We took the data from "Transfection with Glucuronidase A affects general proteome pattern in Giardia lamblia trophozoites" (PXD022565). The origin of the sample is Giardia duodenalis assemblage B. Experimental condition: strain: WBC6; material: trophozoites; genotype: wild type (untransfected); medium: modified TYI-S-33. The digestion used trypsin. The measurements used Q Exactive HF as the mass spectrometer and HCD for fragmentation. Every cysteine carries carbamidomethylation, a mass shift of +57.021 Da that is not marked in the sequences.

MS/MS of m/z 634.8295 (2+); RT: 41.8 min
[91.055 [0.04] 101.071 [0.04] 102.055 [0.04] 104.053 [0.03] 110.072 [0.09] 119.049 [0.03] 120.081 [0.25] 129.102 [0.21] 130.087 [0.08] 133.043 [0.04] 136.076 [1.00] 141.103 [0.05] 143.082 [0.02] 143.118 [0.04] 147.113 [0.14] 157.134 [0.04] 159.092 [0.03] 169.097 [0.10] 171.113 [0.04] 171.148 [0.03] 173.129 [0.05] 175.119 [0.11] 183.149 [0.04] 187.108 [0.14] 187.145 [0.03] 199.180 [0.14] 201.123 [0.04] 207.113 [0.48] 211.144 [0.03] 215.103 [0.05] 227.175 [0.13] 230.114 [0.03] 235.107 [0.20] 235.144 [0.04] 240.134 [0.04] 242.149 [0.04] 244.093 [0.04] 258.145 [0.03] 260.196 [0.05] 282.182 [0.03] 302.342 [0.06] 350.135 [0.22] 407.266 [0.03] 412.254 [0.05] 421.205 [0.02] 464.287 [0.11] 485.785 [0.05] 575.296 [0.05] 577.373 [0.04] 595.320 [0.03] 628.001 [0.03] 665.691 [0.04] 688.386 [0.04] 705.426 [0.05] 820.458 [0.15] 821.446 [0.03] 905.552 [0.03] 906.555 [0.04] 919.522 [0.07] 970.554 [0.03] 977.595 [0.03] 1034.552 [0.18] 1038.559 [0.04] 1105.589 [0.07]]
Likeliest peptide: YADVDQLGFLK
Estimated confidence: secure
Alternatives: none close
Modifications: none | Calculated monoisotopic mass: 1267.6449 Da | Error: -0.3 ppm | Matched intensity: 67% | Bonds covered: 10 of 10 | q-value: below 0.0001 | Residues the ladder does not order: none
Matched peaks:
147.113 y1 +K
260.196 y2 +L
407.266 y3 +F
464.287 y4 +G
577.373 y5 +L
705.426 y6 +Q
820.458 y7 +D
919.522 y8 +V
1034.552 y9 +D
1105.589 y10 +A
235.107 b2 +YA
350.135 b3 +D
129.102 y1-H2O
130.087 y1-NH3
207.113 a2
143.118 internal LG-CO
171.113 internal LG
187.108 internal DV-CO
215.103 internal DV
242.149 internal QL
244.093 internal DQ
101.071 Q immonium
120.081 F immonium
136.076 Y immonium